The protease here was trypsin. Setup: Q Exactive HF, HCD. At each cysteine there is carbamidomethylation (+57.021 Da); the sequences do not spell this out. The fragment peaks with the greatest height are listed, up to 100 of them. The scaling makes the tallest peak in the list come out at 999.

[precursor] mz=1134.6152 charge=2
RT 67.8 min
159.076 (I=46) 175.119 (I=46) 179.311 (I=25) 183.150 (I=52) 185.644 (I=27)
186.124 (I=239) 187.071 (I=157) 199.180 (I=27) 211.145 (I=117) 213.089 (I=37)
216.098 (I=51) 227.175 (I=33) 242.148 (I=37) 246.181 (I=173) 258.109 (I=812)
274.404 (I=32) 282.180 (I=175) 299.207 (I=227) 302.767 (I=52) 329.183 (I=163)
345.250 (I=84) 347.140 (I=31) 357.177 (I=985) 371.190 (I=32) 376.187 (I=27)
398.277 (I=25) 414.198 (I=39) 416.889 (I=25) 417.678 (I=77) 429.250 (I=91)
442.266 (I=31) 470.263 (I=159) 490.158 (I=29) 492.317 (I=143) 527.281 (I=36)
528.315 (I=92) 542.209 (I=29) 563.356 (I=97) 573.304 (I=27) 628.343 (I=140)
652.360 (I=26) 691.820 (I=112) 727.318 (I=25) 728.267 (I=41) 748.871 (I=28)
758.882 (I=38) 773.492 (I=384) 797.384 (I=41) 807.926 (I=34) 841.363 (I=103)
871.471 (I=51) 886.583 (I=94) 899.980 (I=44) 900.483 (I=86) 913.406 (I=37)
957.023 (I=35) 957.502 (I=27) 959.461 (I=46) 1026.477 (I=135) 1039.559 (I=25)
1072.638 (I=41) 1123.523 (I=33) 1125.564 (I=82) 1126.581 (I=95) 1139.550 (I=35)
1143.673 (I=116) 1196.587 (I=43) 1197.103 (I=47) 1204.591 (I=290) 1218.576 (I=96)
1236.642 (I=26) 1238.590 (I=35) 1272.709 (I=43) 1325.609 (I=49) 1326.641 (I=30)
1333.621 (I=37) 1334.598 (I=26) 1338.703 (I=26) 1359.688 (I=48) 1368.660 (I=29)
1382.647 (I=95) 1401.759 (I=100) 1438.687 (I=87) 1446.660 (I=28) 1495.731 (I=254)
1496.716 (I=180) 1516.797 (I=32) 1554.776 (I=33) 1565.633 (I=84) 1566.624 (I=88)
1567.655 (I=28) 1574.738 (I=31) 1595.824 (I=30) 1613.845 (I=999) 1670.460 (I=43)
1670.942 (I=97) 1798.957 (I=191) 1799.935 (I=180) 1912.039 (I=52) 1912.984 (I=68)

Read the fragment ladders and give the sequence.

The neutral mass is 2267.216 Da for the 2+ precursor at m/z 1134.6152.

y ladder, starting at 19.018 for water plus a proton, read from the C-terminus:
y2 246.181: +227.163 = a gap consistent with K + V
y3 345.250: +99.069 = V
y4 492.317: +147.067 = F
y5 563.356: +71.039 = A
y7 773.492: +210.136 = a gap consistent with L/I + P
y8 886.583: +113.091 = L/I
y10 1072.638: +186.055 = a gap consistent with A + D, or E + G
y11 1143.673: +71.035 = A
y12 1272.709: +129.036 = E
y13 1401.759: +129.050 = E
y14 1516.797: +115.038 = D
y15 1613.845: +97.048 = P
y17 1798.957: +185.112 = a gap consistent with G + K
y18 1912.039: +113.082 = L/I
What remains between the final y ion and the whole peptide (MH+)? 356.18 = an unresolved gap

b ladder as read from the N-terminus, with a proton (1.007) as the base:
b? 187.071: +186.064 = a gap consistent with W, or A + D, or E + G
b? 258.109: +71.038 = A
b? 357.177: +99.068 = V
b? 470.263: +113.086 = L/I
b? 527.281: +57.018 = G
b? 1196.587: +669.306 = an unresolved gap
b? 1382.647: +186.060 = a gap consistent with W, or A + D, or E + G
b? 1495.731: +113.084 = L/I

From b 527.281, y 1613.845 and the neutral mass: 128.10 = K

Combined: {186.064}AVLGKPDEEA{186.060}L{210.136}AFV{227.163}. These steps give only the mass of each gap. I and L are not distinguished.

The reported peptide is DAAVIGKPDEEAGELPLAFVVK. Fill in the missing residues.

186.064 Da is DA, whose residues add up to 186.064.
186.060 Da is GE, whose residues add up to 186.064.
210.136 Da is PL, whose residues add up to 210.137.
227.163 Da is VK, whose residues add up to 227.163.
The peptide's calculated mass is 2267.205 Da.

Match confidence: 0.99
Identified fragments: 159.076 is a2, 183.150 is internal-LP-CO, 186.124 is internal-GK, 187.071 is b2, 211.145 is internal-LP, 213.089 is internal-PD, 242.148 is internal-AAV, 246.181 is y2, 258.109 is b3, 282.180 is internal-PLA, 299.207 is internal-IGK, 329.183 is a4, 345.250 is y3, 357.177 is b4, 371.190 is internal-AGEL, 398.277 is internal-VIGK, 429.250 is internal-PLAF, 442.266 is a5, 470.263 is b5, 492.317 is y4, 527.281 is b6, 528.315 is internal-PLAFV, 542.209 is internal-PDEEA, 563.356 is y5, 628.343 is y12-NH3++, 691.820 is b14++, 773.492 is y7, 871.471 is y16++, 886.583 is y8, 899.980 is y17++, 900.483 is y17++ isotope, 1072.638 is y10, 1143.673 is y11, 1196.587 is b12, 1272.709 is y12, 1382.647 is b14, 1401.759 is y13, 1495.731 is b15, 1516.797 is y14, 1595.824 is y15-H2O, 1613.845 is y15, 1798.957 is y17, 1912.039 is y18